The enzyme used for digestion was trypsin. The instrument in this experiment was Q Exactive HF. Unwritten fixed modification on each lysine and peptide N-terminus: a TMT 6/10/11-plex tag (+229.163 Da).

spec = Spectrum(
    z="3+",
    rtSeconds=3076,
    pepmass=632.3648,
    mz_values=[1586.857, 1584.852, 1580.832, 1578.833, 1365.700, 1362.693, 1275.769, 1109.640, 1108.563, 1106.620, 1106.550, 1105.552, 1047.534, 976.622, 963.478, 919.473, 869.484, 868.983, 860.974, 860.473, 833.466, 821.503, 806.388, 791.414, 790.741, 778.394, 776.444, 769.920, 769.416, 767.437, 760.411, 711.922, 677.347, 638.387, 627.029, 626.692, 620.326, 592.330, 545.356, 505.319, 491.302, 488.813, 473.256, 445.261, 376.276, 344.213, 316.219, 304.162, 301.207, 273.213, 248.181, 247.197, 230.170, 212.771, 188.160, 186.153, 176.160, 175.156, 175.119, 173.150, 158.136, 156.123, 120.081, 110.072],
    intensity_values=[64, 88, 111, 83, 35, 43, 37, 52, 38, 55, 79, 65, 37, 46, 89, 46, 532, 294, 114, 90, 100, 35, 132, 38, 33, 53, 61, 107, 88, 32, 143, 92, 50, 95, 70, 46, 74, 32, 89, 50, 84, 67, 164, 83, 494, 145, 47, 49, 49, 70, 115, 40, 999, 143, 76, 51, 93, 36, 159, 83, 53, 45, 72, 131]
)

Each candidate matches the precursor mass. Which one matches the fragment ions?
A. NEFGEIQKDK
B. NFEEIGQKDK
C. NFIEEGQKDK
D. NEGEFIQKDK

(A)
Matching b and y ions: 17 for A, 12 for B, 9 for C and 13 for D.

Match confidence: 99%
Peak assignments:
230.17  whole tag
376.28  y1
473.26  b2
344.21  b1
760.41  b9 2+
806.39  b5
638.39  y7 2+
711.92  y8 2+
545.36  y5 2+
491.30  y2
445.26  a2
620.33  b3
120.08  imm. F
627.03  precursor-NH3 3+ M+1
488.81  y4 2+
776.44  y9 2+
778.39  a5
677.35  b4
316.22  a1
919.47  b6
626.69  precursor-NH3 3+
976.62  y4
1275.77  y7
1047.53  b7
767.44  y9-H2O 2+
592.33  a3